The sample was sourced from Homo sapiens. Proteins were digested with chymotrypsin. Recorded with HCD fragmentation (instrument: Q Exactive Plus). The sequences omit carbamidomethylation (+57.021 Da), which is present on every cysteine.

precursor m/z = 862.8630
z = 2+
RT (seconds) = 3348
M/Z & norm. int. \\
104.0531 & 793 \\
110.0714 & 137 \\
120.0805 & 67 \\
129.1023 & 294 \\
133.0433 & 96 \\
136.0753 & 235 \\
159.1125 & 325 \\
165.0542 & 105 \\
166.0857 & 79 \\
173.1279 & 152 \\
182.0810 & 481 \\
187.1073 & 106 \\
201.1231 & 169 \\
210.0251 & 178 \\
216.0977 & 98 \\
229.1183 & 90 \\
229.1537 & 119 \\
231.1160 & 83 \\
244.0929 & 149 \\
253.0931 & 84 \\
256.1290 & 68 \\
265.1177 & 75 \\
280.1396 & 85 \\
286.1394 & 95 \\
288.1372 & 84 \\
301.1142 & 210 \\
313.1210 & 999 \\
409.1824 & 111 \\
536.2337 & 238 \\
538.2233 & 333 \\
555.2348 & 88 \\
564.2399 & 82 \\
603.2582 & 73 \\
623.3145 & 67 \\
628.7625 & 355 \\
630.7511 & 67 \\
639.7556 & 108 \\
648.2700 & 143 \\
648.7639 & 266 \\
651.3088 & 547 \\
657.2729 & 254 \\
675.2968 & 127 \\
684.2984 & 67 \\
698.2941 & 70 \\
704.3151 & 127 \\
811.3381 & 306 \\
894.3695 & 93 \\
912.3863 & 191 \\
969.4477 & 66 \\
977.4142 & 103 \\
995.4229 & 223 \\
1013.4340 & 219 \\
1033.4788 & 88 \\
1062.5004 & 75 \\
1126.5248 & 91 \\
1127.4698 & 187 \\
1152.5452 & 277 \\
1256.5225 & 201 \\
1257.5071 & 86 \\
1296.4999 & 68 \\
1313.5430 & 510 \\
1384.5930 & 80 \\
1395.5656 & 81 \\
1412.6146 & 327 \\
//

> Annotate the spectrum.
182.0810 y1, 313.1210 y2, 280.1396 b3, 409.1824 b4, 538.2233 b5, 651.3088 b6, 811.3381 b7, 912.3863 b8, 1013.4340 b9, 1127.4698 b10, 564.2399 b10(2+), 1256.5225 b11, 628.7625 b11(2+), 1313.5430 b12, 657.2729 b12(2+), 1412.6146 b13, 894.3695 b8-H2O, 995.4229 b9-H2O, 555.2348 b10-H2O(2+), 648.2700 b12-H2O(2+), 648.7639 b12-NH3(2+), 698.2941 b13-NH3(2+), 623.3145 a6, 216.0977 internal-TN, 231.1160 internal-VM, 244.0929 internal-NE, 286.1394 internal-EGV, 288.1372 internal-GVM, 301.1142 internal-NEG, 104.0531 immonium M, 110.0714 immonium H, 133.0433 immonium C(cam), 136.0753 immonium Y

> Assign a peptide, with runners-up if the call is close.
AAHEEICTTNEGVMY
Estimated probability: 99%

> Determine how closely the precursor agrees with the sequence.
Expected m/z 862.8664; deviation -3.9 ppm.